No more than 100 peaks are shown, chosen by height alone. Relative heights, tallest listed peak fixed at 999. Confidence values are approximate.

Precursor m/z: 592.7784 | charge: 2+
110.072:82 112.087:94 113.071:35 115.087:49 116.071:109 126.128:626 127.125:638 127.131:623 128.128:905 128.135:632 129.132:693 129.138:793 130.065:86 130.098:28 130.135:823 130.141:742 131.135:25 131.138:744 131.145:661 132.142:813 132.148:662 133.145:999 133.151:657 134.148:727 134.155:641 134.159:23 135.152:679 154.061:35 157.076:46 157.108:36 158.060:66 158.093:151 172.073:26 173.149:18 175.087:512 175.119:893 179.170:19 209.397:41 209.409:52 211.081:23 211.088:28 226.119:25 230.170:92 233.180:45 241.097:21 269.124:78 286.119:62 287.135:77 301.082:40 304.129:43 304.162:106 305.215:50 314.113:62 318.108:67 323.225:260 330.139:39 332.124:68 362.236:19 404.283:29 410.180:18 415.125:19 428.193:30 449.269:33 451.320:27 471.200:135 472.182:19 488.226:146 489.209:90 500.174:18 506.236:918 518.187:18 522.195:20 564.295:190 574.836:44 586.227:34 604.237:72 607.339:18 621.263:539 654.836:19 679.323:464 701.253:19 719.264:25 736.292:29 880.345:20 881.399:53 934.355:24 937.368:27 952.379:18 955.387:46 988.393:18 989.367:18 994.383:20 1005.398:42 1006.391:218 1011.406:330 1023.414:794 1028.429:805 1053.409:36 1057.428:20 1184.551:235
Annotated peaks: 175.119 y(1) +R, 304.162 y(2) +E, 506.236 y(3) +W[Oxidation], 621.263 y(4) +D, 736.292 y(5) +D, 362.236 b(1) +[TMTpro]-G, 449.269 b(2) +S, 564.295 b(3) +D, 679.323 b(4) +D, 881.399 b(5) +W[Oxidation], 157.108 y(1)-H2O, 158.093 y(1)-NH3, 287.135 y(2)-NH3, 488.226 y(3)-H2O, 489.209 y(3)-NH3, 604.237 y(4)-NH3, 719.264 y(5)-NH3, 1184.551 prec, 304.129 internal W[Oxidation]E-CO, 314.113 internal W[Oxidation]E-H2O, 318.108 internal DW[Oxidation], 332.124 internal W[Oxidation]E, 112.087 imm R-NH3, 305.215 cleaved tag, 126.128 reporter, 127.125 reporter, 127.131 reporter, 128.128 reporter, 128.135 reporter, 129.132 reporter, 129.138 reporter, 130.135 reporter, 130.141 reporter, 131.135 reporter, 131.138 reporter, 131.145 reporter, 132.142 reporter, 132.148 reporter, 133.145 reporter, 133.151 reporter, 134.148 reporter, 134.155 reporter, 134.159 reporter, 135.152 reporter
Rank 1: [TMTpro]-GSDDW[Oxidation]ER
Probability: 90%
Theoretical neutral mass: 1183.5430 Da | Precursor mass error: -0.7 ppm | Bonds covered: 6 of 6 | From protein: Titin (TTN, Q8WZ42) | Location: 19070-19076 | Taxon: Homo sapiens | Observed mass: 1183.542 Da

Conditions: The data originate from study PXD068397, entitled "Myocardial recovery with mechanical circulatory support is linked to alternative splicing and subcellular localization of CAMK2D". The sample was prepared from Homo sapiens. Digestion protease: trypsin. Tandem mass spectra were obtained on Q Exactive HF-X. Fragments with a clear isotope pattern were recalculated as singly charged ions.